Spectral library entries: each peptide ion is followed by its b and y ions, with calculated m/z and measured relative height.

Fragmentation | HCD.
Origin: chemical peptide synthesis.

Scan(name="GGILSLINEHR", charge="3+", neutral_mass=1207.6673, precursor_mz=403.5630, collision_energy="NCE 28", peakList=[(115.050, 70, "b2"), (175.119, 180, "y1"), (228.134, 410, "b3"), (278.135, 50, "y4++"), (312.178, 290, "y2"), (334.677, 390, "y5++"), (341.218, 30, "b4"), (391.219, 410, "y6++"), (428.250, 20, "b5"), (434.735, 940, "y7++"), (441.220, 160, "y3"), (491.277, 600, "y8++"), (547.819, 20, "y9++"), (555.263, 1000, "y4"), (668.347, 770, "y5"), (781.432, 220, "y6"), (868.464, 250, "y7")])

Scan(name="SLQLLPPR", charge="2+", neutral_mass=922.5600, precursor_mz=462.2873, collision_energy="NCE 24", peakList=[(175.119, 50, "y1"), (201.123, 180, "b2"), (241.658, 10, "y4++"), (272.172, 30, "y2"), (329.182, 300, "b3"), (362.229, 140, "y6++"), (369.224, 1000, "y3"), (418.771, 10, "y7++"), (442.266, 250, "b4"), (482.309, 410, "y4"), (555.350, 80, "b5"), (595.393, 530, "y5"), (723.451, 310, "y6")])

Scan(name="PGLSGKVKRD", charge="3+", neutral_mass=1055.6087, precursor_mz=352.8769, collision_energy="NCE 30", peakList=[(134.045, 30, "y1"), (155.081, 150, "b2"), (259.158, 70, "y4++"), (268.166, 40, "b3"), (290.146, 100, "y2"), (320.195, 20, "b7++"), (323.206, 70, "y5++"), (351.716, 170, "y6++"), (355.198, 20, "b4"), (395.233, 580, "y7++"), (412.219, 30, "b5"), (418.241, 370, "y3"), (451.775, 210, "y8++"), (480.285, 1000, "y9++"), (517.309, 420, "y4"), (540.314, 40, "b6"), (645.404, 60, "y5"), (702.426, 150, "y6"), (789.458, 340, "y7")])

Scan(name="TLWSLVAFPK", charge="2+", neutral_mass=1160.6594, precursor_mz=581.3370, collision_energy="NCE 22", peakList=[(215.139, 580, "b2"), (244.166, 120, "y2"), (391.234, 140, "y3"), (401.218, 110, "b3"), (462.271, 90, "y4"), (474.271, 520, "y8++"), (488.250, 40, "b4"), (530.813, 30, "y9++"), (561.340, 140, "y5"), (601.334, 20, "b5"), (674.424, 100, "y6"), (700.403, 30, "b6"), (761.456, 340, "y7"), (771.440, 50, "b7"), (918.508, 20, "b8"), (947.535, 1000, "y8")])

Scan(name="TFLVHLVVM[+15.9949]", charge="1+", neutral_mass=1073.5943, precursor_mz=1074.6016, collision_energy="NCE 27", peakList=[(166.053, 10, "y1"), (249.123, 40, "b2"), (265.122, 30, "y2"), (362.207, 90, "b3"), (461.276, 60, "b4"), (477.274, 40, "y4"), (598.335, 510, "b5"), (614.333, 320, "y5"), (711.419, 1000, "b6"), (713.401, 40, "y6"), (810.487, 990, "b7"), (826.486, 30, "y7"), (909.556, 510, "b8")])

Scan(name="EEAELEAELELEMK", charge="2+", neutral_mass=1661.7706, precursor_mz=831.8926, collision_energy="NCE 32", peakList=[(147.113, 440, "y1"), (259.092, 600, "b2"), (278.153, 890, "y2"), (330.130, 450, "b3"), (407.196, 310, "y3"), (459.172, 230, "b4"), (520.280, 420, "y4"), (572.256, 290, "b5"), (649.323, 290, "y5"), (667.331, 80, "y11++"), (701.299, 50, "b6"), (762.407, 430, "y6"), (772.336, 50, "b7"), (891.449, 390, "y7"), (962.486, 980, "y8"), (1091.529, 1000, "y9"), (1204.613, 580, "y10"), (1333.656, 230, "y11"), (1404.693, 240, "y12"), (1516.672, 40, "b13")])

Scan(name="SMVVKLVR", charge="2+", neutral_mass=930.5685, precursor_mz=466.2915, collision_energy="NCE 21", peakList=[(175.119, 130, "y1"), (219.080, 600, "b2"), (274.187, 110, "y2"), (307.721, 40, "y5++"), (318.148, 550, "b3"), (357.255, 980, "y6++"), (387.271, 320, "y3"), (417.217, 180, "b4"), (422.775, 200, "y7++"), (515.366, 630, "y4"), (614.435, 1000, "y5"), (658.396, 30, "b6"), (713.503, 800, "y6"), (757.464, 70, "b7")])

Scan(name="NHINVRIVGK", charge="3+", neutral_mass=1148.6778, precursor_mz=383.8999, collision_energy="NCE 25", peakList=[(147.113, 190, "y1"), (204.134, 150, "y2"), (252.109, 490, "b2"), (303.203, 30, "y3"), (336.232, 20, "y6++"), (365.193, 80, "b3"), (367.706, 150, "b6++"), (393.253, 180, "y7++"), (416.287, 30, "y4"), (424.248, 110, "b7++"), (449.795, 1000, "y8++"), (473.783, 130, "b8++"), (479.236, 30, "b4"), (502.293, 320, "b9++"), (518.325, 180, "y9++"), (572.388, 20, "y5"), (671.456, 40, "y6"), (785.499, 70, "y7"), (898.583, 20, "y8")])

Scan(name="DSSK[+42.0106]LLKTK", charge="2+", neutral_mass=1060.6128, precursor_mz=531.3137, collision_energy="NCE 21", peakList=[(147.113, 140, "y1"), (203.066, 50, "b2"), (248.160, 290, "y2"), (376.255, 280, "y3"), (430.284, 510, "y7++"), (460.204, 100, "b4"), (473.800, 1000, "y8++"), (489.340, 140, "y4"), (573.288, 190, "b5"), (602.424, 220, "y5"), (686.372, 200, "b6"), (772.529, 40, "y6"), (814.467, 50, "b7"), (859.561, 140, "y7"), (915.515, 210, "b8")])